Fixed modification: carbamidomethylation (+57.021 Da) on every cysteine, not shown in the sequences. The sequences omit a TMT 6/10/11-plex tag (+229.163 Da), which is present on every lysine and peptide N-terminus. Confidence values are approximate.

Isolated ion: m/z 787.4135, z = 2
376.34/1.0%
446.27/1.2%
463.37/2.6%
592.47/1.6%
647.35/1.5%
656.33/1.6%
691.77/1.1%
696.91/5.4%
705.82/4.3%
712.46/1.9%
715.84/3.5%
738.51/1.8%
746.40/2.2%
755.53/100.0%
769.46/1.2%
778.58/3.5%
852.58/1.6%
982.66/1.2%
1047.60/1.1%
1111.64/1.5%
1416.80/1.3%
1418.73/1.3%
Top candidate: SEM[Oxidation]EFIESK
Match probability: 0.90
Formula: C63[13C]8H114N12[15N]2O23S; Calculated mass: 1572.8111 Da; Matched intensity: 7%; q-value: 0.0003; Protein match: Nuclear receptor corepressor 2 (NCOR2, Q9Y618); Protein's organism: Homo sapiens; Neutral mass: 1572.812 Da; Residues whose order the peaks leave open: S1-I6
Peak labels:
mz,ion
376.34,y1
463.37,y2
592.47,y3
982.66,b6
778.58,p-H2O++

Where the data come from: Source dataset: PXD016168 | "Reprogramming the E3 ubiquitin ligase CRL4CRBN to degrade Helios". Source species: Homo sapiens. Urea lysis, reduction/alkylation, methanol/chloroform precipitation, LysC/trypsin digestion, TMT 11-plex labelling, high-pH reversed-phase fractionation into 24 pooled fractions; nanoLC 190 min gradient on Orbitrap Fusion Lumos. The sample: run type: fraction series; strain: Jurkat; material: cells; health: T-cell acute lymphoblastic leukemia cell line; time: 4 hours; tmt channels: vehicle (DMSO) x3, ALV1 1 µM, ALV2 1 µM; fraction: 13. The enzyme used for digestion was trypsin. Data were collected with CID fragmentation on Orbitrap Fusion Lumos. Expect fragment mass errors of up to 0.5 m/z.